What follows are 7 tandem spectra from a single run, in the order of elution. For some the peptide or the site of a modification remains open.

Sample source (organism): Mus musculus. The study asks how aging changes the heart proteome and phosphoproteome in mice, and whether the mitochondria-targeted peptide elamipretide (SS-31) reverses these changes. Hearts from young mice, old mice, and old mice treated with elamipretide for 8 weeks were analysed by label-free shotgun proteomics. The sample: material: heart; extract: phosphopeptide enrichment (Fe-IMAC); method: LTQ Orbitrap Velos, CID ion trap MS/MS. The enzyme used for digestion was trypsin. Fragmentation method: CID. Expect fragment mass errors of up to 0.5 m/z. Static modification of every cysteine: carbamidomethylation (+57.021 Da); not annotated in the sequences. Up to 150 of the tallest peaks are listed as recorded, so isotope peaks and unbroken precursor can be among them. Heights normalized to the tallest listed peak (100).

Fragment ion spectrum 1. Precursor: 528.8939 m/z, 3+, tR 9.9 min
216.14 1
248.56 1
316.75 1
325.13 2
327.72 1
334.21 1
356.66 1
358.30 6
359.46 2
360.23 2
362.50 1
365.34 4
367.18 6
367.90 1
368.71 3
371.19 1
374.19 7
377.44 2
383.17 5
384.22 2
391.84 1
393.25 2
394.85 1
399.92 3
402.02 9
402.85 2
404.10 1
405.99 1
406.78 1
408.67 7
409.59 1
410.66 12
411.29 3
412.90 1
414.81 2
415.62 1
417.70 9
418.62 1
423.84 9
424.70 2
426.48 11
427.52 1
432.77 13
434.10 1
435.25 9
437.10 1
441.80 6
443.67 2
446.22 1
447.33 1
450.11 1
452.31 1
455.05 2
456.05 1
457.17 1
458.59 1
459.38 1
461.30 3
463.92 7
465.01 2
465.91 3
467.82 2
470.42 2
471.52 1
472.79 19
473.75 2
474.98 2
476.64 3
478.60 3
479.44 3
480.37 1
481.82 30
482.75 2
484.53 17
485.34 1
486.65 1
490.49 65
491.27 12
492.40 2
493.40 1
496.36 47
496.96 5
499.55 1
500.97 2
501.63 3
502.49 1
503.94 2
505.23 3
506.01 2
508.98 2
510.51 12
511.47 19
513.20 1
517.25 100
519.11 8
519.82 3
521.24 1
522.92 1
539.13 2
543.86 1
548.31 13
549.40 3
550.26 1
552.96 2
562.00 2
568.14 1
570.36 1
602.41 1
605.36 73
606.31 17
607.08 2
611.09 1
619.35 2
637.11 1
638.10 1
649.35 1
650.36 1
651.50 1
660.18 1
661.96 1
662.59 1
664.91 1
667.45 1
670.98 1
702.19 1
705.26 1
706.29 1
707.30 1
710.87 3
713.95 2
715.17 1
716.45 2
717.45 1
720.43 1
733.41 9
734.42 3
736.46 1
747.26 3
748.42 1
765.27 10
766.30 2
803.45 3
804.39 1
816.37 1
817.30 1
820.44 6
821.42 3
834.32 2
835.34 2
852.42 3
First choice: ASS[+79.9663]HSSQSQGGGSVTK
Est. probability: 0.50
Lower-ranked matches: ASSHS[+79.9663]SQSQGGGSVTK - 0.30; AS[+79.9663]SHSSQSQGGGSVTK - 0.15
Too few site-determining ions to place the modification firmly.
Protein's organism: Mus musculus
What each peak is, assuming the first: 367.18 is y8^2+, 410.66 is y9^2+, 417.70 is b8-H2O^2+, 426.48 is b8^2+, 441.80 is b9-H3PO4^2+, 481.82 is b9-H2O^2+, 490.49 is b9^2+, 491.27 is y5, 492.40 is y5 13C, 496.36 is parent-H3PO4^3+, 519.11 is b10^2+, 548.31 is y6, 549.40 is y6 13C, 605.36 is y7, 606.31 is y7 13C, 733.41 is y8, 734.42 is y8 13C, 747.26 is b7-H2O, 748.42 is b7-H2O 13C, 765.27 is b7, 766.30 is b7 13C, 820.44 is y9, 821.42 is y9 13C, 834.32 is b8-H2O, 835.34 is b8-H2O 13C, 852.42 is b8

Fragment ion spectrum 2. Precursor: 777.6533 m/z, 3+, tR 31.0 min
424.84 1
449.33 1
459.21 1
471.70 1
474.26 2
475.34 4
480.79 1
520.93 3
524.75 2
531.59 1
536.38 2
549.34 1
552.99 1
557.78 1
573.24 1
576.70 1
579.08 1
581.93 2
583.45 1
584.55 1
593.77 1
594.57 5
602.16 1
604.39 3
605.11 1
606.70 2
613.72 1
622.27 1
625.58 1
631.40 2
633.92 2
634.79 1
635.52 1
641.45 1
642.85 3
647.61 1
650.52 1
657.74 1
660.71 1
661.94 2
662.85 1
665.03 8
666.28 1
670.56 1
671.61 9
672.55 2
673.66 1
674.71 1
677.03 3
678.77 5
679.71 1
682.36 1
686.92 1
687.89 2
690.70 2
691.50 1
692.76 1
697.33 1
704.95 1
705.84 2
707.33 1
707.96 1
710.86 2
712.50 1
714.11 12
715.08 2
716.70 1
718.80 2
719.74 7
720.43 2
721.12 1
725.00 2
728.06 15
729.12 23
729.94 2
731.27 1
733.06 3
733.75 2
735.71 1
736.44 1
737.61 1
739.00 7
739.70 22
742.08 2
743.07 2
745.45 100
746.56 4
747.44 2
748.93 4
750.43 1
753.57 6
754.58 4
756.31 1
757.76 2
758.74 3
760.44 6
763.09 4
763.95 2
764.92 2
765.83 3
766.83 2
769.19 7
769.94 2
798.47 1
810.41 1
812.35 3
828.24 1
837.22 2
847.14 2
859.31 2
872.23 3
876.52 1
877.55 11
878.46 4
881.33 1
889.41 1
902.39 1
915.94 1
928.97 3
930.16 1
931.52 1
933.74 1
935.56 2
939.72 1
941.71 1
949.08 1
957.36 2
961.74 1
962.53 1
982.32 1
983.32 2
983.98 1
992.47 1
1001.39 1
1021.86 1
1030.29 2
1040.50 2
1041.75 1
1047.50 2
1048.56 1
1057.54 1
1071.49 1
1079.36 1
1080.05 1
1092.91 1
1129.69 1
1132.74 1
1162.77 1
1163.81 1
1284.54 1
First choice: [-17.0265]-QRS[+79.9663]HSHEDEDGIVSSEYHR
Est. probability: 0.55
Lower-ranked matches: [-17.0265]-QRSHS[+79.9663]HEDEDGIVSSEYHR - 0.45
Too few site-determining ions to place the modification firmly.
Protein's organism: Mus musculus
What each peak is, assuming the first: 475.34 is y3, 536.38 is b9-H3PO4^2+, 604.39 is y4, 642.85 is b10^2+, 671.61 is b11^2+, 678.77 is b12-H3PO4^2+, 714.11 is b18-NH3^3+ or b18-H2O^3+, 728.06 is b12^2+, 745.45 is parent-H3PO4^3+, 877.55 is y7, 878.46 is y7 13C, 928.97 is b16^2+, 1047.50 is y9, 1048.56 is y9 13C

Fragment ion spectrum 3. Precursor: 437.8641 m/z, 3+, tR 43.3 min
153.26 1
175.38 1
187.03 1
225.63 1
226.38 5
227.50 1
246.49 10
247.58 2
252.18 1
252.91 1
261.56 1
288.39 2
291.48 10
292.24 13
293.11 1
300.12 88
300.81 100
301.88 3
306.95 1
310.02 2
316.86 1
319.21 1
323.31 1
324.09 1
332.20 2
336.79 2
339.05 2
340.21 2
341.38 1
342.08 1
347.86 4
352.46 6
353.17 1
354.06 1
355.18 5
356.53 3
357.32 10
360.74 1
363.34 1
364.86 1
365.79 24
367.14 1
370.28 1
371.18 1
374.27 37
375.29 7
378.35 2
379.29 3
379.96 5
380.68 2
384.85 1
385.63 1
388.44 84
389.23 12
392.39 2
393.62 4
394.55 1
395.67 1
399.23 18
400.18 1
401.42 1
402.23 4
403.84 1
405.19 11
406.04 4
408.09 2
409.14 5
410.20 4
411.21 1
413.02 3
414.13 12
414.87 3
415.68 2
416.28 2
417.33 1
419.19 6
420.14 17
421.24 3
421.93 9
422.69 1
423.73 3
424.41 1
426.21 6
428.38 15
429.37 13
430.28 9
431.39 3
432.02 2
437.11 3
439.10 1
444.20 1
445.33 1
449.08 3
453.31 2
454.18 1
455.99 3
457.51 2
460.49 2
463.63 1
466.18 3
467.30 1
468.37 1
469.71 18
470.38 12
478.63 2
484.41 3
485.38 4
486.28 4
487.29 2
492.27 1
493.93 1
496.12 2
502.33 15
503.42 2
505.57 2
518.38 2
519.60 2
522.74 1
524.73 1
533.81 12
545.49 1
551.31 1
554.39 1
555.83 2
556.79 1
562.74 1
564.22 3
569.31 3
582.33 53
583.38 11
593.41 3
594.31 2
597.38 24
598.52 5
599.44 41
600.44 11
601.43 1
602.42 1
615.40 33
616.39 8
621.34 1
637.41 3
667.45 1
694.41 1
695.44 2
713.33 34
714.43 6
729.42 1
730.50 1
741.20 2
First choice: AS[+79.9663]TIEMPQQAR
Est. probability: 0.75
Lower-ranked matches: AST[+79.9663]IEMPQQAR - 0.25
Too few site-determining ions to place the modification firmly.
Protein's organism: Mus musculus
What each peak is, assuming the first: 300.12 is y5^2+, 340.21 is b3, 365.79 is y6^2+, 374.27 is y3, 375.29 is y3 13C, 453.31 is b4, 454.18 is b4 13C, 469.71 is b8^2+, 502.33 is y4, 503.42 is y4 13C, 533.81 is b9^2+, 582.33 is b5, 583.38 is b5 13C, 599.44 is y5, 600.44 is y5 13C, 615.40 is b6-H3PO4, 616.39 is b6-H3PO4 13C, 713.33 is b6, 714.43 is b6 13C

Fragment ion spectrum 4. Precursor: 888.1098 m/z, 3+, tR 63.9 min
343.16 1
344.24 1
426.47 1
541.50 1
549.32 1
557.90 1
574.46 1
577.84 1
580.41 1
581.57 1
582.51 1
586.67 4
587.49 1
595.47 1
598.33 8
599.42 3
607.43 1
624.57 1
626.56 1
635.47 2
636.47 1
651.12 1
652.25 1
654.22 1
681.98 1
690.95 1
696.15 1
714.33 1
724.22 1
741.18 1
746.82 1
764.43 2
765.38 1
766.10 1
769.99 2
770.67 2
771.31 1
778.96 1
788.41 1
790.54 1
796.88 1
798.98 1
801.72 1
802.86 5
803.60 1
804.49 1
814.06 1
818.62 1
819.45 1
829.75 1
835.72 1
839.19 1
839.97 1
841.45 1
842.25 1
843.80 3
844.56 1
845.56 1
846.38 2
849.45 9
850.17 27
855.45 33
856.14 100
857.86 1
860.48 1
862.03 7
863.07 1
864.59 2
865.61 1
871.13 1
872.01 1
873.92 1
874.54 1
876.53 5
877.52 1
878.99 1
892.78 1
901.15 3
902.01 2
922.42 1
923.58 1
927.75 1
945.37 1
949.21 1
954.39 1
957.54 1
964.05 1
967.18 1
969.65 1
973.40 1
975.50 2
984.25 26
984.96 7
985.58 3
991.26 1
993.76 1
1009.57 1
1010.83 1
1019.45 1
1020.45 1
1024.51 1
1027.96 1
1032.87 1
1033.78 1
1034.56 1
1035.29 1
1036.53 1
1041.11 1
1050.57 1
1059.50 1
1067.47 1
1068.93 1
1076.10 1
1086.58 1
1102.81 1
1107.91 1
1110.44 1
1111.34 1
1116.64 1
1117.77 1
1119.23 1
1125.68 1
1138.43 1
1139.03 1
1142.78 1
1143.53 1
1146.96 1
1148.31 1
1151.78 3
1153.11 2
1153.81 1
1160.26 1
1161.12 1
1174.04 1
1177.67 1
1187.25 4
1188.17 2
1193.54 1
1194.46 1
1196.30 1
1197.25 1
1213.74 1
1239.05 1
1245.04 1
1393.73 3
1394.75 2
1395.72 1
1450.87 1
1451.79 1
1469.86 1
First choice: AADRLPNLASPSAEGPPRPS[+79.9663]PGTAPR
Est. probability: 0.90
Modifications: phosphorylation on S20
Chemical formula: C110H181N36O39P
Explained intensity: 29%
Bond coverage: 3 of 25
Protein's organism: Mus musculus
Order taken from the database: A1-E14, G15-R18, P19-S20, P21-R26
What each peak is: 586.67 is y12-H3PO4^2+, 598.33 is y6, 599.42 is y6 13C, 635.47 is y12^2+, 855.45 is parent-H3PO4^3+, 862.03 is y17-H2O^2+, 901.15 is b18^2+, 984.25 is b20-H3PO4^2+, 1151.78 is b23-H2O^2+, 1187.25 is b24-H2O^2+, 1393.73 is b14, 1394.75 is b14 13C

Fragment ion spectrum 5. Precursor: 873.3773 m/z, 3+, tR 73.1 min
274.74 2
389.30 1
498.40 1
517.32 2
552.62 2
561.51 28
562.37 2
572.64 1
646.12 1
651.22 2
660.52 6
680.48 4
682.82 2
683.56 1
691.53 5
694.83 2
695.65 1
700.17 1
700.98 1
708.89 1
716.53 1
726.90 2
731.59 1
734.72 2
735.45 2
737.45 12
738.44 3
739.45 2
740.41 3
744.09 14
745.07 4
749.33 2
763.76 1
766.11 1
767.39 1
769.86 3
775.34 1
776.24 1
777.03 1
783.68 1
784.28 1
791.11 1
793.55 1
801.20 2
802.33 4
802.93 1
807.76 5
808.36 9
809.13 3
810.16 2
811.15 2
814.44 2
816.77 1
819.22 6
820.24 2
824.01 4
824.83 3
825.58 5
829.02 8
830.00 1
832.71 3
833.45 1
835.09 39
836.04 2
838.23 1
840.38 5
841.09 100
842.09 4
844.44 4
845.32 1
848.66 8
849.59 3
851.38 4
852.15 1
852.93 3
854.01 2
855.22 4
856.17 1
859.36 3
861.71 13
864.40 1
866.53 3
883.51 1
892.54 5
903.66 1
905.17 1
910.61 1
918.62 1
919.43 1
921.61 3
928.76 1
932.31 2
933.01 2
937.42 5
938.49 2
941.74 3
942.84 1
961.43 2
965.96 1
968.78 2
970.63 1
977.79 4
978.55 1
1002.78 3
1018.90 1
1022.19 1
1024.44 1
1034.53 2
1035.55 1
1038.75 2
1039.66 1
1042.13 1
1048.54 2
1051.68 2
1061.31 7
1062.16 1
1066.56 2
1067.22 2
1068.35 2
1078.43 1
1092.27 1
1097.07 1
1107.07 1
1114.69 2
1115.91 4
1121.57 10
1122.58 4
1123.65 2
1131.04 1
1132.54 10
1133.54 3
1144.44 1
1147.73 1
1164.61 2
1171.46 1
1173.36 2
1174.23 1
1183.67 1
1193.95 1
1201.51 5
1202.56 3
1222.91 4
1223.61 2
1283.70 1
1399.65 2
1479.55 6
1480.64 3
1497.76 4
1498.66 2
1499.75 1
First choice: [-17.0265]-QSLGES[+79.9663]PRTLS[+79.9663]PTPSAEGYQDVR
Est. probability: 0.65
Lower-ranked matches: [-17.0265]-QS[+79.9663]LGESPRTLS[+79.9663]PTPSAEGYQDVR - 0.30
Too few site-determining ions to place the modification firmly.
Protein's organism: Mus musculus
What each peak is, assuming the first: 561.51 is y10^2+, 660.52 is y12^2+, 680.48 is y5, 694.83 is y13-H3PO4^2+, 737.45 is y6, 738.44 is y6 13C, 744.09 is y13^2+, 841.09 is parent-H3PO4^3+, 866.53 is y7, 892.54 is b17-H3PO4^2+, 937.42 is y8, 938.49 is y8 13C, 1002.78 is b19-H3PO4^2+, 1121.57 is y10, 1122.58 is y10 13C, 1132.54 is b10, 1133.54 is b10 13C, 1399.65 is b13-H3PO4, 1497.76 is b13, 1498.66 is b13 13C

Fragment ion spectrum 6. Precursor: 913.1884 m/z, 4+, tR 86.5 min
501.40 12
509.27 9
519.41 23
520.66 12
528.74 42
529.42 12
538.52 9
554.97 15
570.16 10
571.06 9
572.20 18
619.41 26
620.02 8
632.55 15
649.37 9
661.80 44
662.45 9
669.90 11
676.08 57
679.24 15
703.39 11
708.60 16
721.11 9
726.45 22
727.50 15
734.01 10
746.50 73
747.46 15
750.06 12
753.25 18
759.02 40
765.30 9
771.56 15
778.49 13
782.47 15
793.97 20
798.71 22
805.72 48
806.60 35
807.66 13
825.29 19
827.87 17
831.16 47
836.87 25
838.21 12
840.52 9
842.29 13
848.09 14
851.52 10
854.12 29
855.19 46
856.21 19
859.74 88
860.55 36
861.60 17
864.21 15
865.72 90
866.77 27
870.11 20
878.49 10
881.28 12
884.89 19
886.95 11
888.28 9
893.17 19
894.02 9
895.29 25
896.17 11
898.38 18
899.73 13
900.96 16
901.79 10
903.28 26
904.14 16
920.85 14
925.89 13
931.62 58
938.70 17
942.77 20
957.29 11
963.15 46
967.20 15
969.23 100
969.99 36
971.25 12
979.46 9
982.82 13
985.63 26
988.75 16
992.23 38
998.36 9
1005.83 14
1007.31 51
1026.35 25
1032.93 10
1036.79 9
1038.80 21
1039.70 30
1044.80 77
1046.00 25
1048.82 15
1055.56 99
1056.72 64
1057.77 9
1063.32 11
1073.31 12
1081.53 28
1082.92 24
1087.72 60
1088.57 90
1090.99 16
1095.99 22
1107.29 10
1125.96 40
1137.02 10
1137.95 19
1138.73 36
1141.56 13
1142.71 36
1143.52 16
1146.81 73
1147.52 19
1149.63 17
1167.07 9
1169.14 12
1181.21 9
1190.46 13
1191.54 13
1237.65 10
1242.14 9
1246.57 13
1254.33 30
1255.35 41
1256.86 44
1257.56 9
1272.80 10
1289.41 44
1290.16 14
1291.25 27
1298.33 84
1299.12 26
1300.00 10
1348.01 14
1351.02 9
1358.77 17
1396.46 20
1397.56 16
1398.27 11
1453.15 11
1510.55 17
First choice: KRNSLESQDVLTNQEDGPS[+79.9663]ISESPVLNIENEK
Est. probability: 0.25
Lower-ranked matches: KRNSLES[+79.9663]QDVLTNQEDGPSISESPVLNIENEK - 0.25; KRNS[+79.9663]LESQDVLTNQEDGPSISESPVLNIENEK - 0.25; KRNSLESQDVLTNQEDGPSIS[+79.9663]ESPVLNIENEK - 0.10
Too few site-determining ions to place the modification firmly.
Protein's organism: Mus musculus
What each peak is, assuming the first: 519.41 is y4, 632.55 is y5, 746.50 is y6, 747.46 is y6 13C, 859.74 is y7, 860.55 is y7 13C, 969.23 is b26^3+, 1044.80 is b28^3+, 1055.56 is y9, 1056.72 is y9 13C, 1087.72 is b29^3+, 1125.96 is b30^3+, 1142.71 is y10, 1143.52 is y10 13C, 1146.81 is b20^2+, 1298.33 is b23^2+, 1358.77 is y12, 1396.46 is b25^2+

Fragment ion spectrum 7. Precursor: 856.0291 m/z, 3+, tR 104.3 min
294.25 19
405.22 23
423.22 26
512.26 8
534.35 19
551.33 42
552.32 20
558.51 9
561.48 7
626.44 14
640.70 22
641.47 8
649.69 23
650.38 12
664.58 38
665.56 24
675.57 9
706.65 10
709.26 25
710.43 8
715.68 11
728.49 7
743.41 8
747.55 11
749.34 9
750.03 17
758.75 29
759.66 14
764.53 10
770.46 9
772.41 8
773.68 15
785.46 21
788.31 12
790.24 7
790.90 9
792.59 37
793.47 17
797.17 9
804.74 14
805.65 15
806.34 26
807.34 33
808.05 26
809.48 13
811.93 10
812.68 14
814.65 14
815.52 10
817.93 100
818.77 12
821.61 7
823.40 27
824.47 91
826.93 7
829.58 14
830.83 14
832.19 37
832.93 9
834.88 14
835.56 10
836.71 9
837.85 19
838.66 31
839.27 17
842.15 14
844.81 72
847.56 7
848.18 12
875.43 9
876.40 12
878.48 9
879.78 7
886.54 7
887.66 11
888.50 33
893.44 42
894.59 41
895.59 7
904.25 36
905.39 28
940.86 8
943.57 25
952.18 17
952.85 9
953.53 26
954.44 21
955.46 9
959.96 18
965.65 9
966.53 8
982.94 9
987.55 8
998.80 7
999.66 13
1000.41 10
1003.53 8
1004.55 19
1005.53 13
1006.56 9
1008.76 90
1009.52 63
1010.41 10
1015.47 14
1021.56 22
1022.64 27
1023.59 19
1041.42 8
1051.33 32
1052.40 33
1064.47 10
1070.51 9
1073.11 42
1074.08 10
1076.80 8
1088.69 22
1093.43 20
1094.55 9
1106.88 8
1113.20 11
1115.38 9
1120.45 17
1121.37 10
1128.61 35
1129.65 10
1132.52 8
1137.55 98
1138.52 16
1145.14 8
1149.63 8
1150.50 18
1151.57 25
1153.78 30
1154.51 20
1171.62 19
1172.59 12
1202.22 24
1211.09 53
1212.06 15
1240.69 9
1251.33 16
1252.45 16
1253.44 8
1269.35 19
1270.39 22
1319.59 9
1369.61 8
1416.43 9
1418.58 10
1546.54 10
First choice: IEGGS[+79.9663]S[+79.9663]NVFSMFEQTQIQEFK
Est. probability: 0.95
Modifications: phosphorylation on S5 and phosphorylation on S6
Chemical formula: C106H162N26O42P2S
Explained intensity: 21%
Bond coverage: 11 of 20
Order taken from the database: I1-V8, S10-M11, F20-K21
What each peak is: 294.25 is y2, 405.22 is y3-H2O, 423.22 is y3, 551.33 is y4, 552.32 is y4 13C, 664.58 is y5, 792.59 is y6, 793.47 is y6 13C, 806.34 is b8-H3PO4, 832.19 is y13^2+, 875.43 is y7-H2O, 893.44 is y7, 904.25 is b8, 1003.53 is y8-H2O, 1004.55 is y8-NH3, 1005.53 is y8-NH3 13C, 1008.76 is b17^2+, 1021.56 is y8, 1051.33 is b9, 1150.50 is y9, 1269.35 is b11, 1416.43 is b12